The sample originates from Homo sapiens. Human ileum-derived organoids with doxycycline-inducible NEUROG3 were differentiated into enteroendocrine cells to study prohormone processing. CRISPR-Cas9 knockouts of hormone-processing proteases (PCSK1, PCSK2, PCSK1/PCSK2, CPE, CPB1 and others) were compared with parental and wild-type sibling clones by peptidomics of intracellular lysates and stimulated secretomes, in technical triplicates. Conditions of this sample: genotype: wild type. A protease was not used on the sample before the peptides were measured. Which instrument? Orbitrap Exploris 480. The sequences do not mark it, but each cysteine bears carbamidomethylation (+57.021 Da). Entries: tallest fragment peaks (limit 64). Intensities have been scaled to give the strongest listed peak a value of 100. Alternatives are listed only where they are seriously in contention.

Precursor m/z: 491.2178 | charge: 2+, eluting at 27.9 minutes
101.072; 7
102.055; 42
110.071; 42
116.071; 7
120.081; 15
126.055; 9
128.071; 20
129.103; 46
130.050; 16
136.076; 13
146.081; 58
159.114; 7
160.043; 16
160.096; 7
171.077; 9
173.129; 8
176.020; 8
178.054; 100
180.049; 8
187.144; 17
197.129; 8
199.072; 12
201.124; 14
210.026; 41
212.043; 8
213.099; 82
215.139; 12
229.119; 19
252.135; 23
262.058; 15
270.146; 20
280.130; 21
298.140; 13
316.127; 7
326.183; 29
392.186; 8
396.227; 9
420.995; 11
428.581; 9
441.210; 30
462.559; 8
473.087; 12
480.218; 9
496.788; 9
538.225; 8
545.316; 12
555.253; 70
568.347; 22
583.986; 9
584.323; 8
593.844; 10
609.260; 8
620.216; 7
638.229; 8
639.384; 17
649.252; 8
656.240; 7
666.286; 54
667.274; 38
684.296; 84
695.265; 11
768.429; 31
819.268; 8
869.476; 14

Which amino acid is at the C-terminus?
Glycine, G.

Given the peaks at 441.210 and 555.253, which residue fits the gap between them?
The residue matching the gap of 114.043 is asparagine (N), residue mass 114.043.

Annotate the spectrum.
213.099 = y2 +HG, 326.183 = y3 +I, 441.210 = y4 +D, 555.253 = y5 +N, 684.296 = y6 +E, 392.186 = y7(2+) +V, 199.072 = b2 +[Gln->pyro-Glu]-QS, 298.140 = b3 +V, 538.225 = y5-17, 666.286 = y6-18, 667.274 = y6-17, 280.130 = b3-18, 171.077 = a2, 270.146 = a3, 201.124 = VE-28 internal, 229.119 = VE internal, 480.218 = NDIH internal, 101.072 = imm. Q, 102.055 = imm. E, 110.071 = imm. H

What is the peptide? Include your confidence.
[Gln->pyro-Glu]-QSVENDIHG [very high, 99%]

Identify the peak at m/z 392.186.
The m/z 392.186 peak is y7(2+), meaning the last 7 residues (VENDIHG), charge 2+.